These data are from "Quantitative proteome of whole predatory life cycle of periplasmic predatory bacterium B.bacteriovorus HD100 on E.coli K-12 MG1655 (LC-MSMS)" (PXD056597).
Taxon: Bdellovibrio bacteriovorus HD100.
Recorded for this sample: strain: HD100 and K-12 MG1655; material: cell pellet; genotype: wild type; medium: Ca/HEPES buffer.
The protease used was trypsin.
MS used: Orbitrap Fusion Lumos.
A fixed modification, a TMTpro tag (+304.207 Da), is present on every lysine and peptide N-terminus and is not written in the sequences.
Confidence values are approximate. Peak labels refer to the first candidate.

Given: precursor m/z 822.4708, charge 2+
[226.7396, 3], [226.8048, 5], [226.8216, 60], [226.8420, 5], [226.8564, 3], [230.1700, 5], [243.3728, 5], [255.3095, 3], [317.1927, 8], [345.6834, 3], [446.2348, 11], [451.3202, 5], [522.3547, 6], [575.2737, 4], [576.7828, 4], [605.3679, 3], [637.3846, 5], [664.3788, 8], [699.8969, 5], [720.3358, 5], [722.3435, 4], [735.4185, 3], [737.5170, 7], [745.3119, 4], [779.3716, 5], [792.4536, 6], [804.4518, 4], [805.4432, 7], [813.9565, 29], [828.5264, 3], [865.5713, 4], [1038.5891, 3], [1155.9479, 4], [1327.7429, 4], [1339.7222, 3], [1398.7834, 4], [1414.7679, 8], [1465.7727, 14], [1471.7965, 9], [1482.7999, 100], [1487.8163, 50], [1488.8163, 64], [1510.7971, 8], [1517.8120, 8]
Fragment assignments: 317.1927: y3 | 446.2348: y4 | 575.2737: y5 | 664.3788: b6 2+ | 699.8969: b7 2+ | 722.3435: y6 | 735.4185: b8 2+ | 737.5170: b1 | 779.3716: y7 | 813.9565: prec-NH3 2+ | 865.5713: b2 | 1327.7429: b6 | 1398.7834: b7
Peptide call: KQGFEEAAR
Confidence: 99%
Competing matches: none found
Mods: only the fixed ones
Monoisotopic mass: 1642.9288 Da
Precursor mass error: -1.1 ppm
Explained intensity: 19%
Cleavages seen: 8 of 8
From protein: Uncharacterized protein (Bd2030, Q6MLI0)
Residues: 77-85
Species: Bdellovibrio bacteriovorus